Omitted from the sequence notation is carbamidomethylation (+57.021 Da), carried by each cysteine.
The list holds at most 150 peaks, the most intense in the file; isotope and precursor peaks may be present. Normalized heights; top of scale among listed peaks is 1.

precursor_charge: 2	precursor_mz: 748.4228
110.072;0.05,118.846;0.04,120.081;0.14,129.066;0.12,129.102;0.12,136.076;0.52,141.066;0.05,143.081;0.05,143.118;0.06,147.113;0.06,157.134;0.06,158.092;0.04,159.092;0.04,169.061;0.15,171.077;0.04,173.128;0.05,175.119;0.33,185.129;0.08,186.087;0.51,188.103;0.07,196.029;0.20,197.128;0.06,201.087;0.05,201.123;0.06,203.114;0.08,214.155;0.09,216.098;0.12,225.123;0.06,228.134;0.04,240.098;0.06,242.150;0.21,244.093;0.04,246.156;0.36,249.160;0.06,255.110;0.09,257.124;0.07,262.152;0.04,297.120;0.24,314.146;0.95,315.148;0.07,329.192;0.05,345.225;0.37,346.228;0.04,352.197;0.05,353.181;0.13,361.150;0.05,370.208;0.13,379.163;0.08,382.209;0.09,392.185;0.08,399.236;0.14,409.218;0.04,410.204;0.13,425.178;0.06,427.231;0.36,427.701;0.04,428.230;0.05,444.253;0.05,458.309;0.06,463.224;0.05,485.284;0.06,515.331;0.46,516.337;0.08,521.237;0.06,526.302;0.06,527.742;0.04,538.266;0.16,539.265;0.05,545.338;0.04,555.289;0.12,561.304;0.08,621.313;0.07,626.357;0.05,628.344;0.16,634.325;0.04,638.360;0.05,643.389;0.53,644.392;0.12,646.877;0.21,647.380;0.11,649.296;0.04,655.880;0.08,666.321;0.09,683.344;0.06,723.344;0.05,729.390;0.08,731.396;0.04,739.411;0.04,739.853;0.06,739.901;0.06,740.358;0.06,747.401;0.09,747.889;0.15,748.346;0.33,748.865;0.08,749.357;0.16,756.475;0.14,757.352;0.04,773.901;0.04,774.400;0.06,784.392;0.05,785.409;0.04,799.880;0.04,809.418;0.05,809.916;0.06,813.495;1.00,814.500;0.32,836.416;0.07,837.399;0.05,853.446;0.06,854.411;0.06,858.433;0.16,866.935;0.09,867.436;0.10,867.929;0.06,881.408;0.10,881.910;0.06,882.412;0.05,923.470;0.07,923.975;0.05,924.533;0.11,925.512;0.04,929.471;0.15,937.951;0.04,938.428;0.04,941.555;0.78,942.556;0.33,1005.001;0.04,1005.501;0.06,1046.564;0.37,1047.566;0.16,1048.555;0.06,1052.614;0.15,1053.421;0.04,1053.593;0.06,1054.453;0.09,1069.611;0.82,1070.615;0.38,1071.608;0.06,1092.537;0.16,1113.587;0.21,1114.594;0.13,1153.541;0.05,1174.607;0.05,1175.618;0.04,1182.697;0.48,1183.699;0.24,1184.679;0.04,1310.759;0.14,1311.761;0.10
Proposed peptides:
* GQQLQQGIQGLVAR (very strong)
Modified residues: none | Elemental formula: C63H110N22O20 | Precursor error: +2.9 ppm | Bonds covered: 12 of 13 | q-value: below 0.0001 | Order not fixed by the main ion series: G1-Q2
Fragment annotation:
a2 158.09
b2-NH3 169.06
y1 175.12
b2 186.09
internal QL-CO 214.16
internal QL 242.15
y2 246.16
internal QQ 257.12
b3-NH3 297.12
b3 314.15
b3 isotope 315.15
y3 345.23
y3 isotope 346.23
internal QQL 370.21
a4 399.24
b4-H2O 409.22
b4-NH3 410.20
b4 427.23
b4 isotope 428.23
y4 458.31
y5 515.33
y5 isotope 516.34
b5-NH3 538.27
b5-NH3 isotope 539.27
b5 555.29
y6-NH3 626.36
y6 643.39
y6 isotope 644.39
y12++ 655.88
b6-NH3 666.32
b6 683.34
b7-NH3 723.34
parent-H2O++ 739.41
parent-NH3++ 739.90
y7 756.48
y8 813.50
y8 isotope 814.50
b8 853.45
y9-NH3 924.53
y9 941.56
y9 isotope 942.56
y10 1069.61
y10 isotope 1070.62
y11 1182.70
y11 isotope 1183.70
y12 1310.76
y12 isotope 1311.76

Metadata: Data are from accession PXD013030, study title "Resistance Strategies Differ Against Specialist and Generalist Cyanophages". Sample details: organism: Synechococcus; treatment: cyanophage infection. Digested with trypsin. The measurements used Q Exactive as the mass spectrometer and HCD for fragmentation.